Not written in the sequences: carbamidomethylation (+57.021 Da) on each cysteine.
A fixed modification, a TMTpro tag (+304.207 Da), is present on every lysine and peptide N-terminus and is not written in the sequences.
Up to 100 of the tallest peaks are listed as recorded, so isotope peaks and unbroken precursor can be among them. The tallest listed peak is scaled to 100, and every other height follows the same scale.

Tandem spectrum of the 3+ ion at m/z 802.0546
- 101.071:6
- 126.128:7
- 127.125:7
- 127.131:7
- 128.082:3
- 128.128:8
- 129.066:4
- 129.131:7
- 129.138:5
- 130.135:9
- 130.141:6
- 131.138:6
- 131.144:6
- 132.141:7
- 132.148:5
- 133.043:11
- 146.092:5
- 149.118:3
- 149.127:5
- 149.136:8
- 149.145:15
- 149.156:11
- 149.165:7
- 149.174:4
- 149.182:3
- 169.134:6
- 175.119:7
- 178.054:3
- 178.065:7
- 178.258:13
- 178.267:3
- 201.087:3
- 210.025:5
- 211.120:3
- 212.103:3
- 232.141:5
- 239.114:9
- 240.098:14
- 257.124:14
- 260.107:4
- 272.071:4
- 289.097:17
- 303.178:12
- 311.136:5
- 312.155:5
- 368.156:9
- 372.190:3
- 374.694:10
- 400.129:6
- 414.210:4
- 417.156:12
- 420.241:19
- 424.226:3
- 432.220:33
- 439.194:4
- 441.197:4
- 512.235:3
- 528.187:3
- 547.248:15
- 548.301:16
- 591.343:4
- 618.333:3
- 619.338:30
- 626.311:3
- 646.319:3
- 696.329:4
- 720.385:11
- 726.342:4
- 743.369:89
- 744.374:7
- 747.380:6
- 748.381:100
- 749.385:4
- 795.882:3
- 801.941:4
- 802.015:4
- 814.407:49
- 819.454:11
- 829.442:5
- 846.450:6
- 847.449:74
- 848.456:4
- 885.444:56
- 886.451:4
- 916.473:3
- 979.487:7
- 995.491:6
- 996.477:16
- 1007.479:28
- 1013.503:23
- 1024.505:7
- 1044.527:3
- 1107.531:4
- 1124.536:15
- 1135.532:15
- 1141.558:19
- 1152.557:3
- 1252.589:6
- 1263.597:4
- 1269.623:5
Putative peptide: DQAEVCQQQQAAPVDEAGR
Posterior probability: 99%
Elemental formula: C91[13C]7H159N29[15N]2O37S
Monoisotopic mass: 2403.1409 Da
Error: +0.4 ppm
Explained intensity: 79%
Bond coverage: 18 of 18
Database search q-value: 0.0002
Protein: Spectrin alpha chain, erythrocytic 1 (Spta1, P08032)
Taxon: Mus musculus
Residues the ladder does not order: none
Peak assignments: imm(Q) 101.07, tag reporter 126.13, tag reporter 127.13, tag reporter 127.13, tag reporter 128.13, int AG 129.07, tag reporter 129.13, tag reporter 129.14, tag reporter 130.14, tag reporter 130.14, tag reporter 131.14, tag reporter 131.14, tag reporter 132.14, tag reporter 132.15, imm(C(cam)) 133.04, y(1)+ 175.12, int AE 201.09, y(2)+ 232.14, int QQ 257.12, int VC 260.11, int CQ 289.10, y(3)+ 303.18, int PVD 312.16, y(7)++ 372.19, y(4)-H2O+ 414.21, int CQQ 417.16, b(1)+ 420.24, y(4)+ 432.22, int PVDE 441.20, int PVDEA 512.24, y(5)+ 547.25, b(2)+ 548.30, a(3)+ 591.34, b(3)+ 619.34, y(12)-H2O++ 626.31, y(6)+ 646.32, a(4)+ 720.39, y(7)-NH3+ 726.34, y(7)+ 743.37, y(7)+ iso1 744.37, b(4)+ 748.38, b(4)+ iso1 749.39, y(8)+ 814.41, a(5)+ 819.45, b(5)-H2O+ 829.44, b(5)+ 847.45, b(5)+ iso1 848.46, y(9)+ 885.44, y(9)+ iso1 886.45, a(6)+ 979.49, y(10)-H2O+ 995.49, y(10)-NH3+ 996.48, b(6)+ 1007.48, y(10)+ 1013.50, y(11)-NH3+ 1124.54, b(7)+ 1135.53, y(11)+ 1141.56, y(12)-NH3+ 1252.59, b(8)+ 1263.60, y(12)+ 1269.62

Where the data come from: The sample was prepared from Mus musculus. Recorded for this sample: material: heart. Cleaved with trypsin. Instrument: Orbitrap Fusion Lumos, HCD.